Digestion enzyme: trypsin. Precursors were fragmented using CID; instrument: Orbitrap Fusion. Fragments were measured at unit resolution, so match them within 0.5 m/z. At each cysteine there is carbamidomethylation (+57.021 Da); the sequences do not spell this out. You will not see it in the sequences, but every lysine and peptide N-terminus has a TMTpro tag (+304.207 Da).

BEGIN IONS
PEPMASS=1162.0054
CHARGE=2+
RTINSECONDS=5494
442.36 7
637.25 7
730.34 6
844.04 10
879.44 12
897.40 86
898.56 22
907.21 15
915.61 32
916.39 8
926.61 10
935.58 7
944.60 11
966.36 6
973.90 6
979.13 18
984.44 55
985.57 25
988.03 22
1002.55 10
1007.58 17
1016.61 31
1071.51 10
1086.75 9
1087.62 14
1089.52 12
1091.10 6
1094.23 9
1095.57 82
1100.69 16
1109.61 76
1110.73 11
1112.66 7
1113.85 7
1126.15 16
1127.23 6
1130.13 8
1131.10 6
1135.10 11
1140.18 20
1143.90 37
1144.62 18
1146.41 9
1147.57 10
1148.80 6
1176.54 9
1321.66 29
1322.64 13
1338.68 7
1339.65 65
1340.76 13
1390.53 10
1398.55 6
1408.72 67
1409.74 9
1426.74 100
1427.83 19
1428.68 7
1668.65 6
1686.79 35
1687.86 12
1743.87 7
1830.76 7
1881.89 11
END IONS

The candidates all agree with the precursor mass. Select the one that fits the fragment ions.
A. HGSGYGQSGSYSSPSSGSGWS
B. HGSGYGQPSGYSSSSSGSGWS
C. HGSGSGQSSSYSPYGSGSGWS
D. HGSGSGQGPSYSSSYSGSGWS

The answer is C.

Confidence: near certain, 99%
Annotated peaks: [(637.25, "y(7)"), (897.40, "y(9)"), (984.44, "y(10)"), (1147.57, "y(11)"), (1881.89, "y(20)"), (442.36, "b(1)"), (730.34, "b(5)"), (915.61, "b(7)"), (1002.55, "b(8)"), (1089.52, "b(9)"), (1176.54, "b(10)"), (1339.65, "b(11)"), (1426.74, "b(12)"), (1686.79, "b(14)"), (844.04, "b(14)++"), (1743.87, "b(15)"), (1830.76, "b(16)"), (944.60, "b(17)++"), (988.03, "b(18)++"), (1016.61, "b(19)++"), (1109.61, "b(20)++"), (879.44, "y(9)-H2O"), (966.36, "y(10)-H2O"), (1390.53, "y(14)-H2O"), (1071.51, "b(9)-H2O"), (1321.66, "y(13) or b(11)-H2O"), (1408.72, "y(14) or b(12)-H2O"), (1340.76, "b(11) isotope"), (1427.83, "b(12) isotope"), (1687.86, "b(14) isotope")]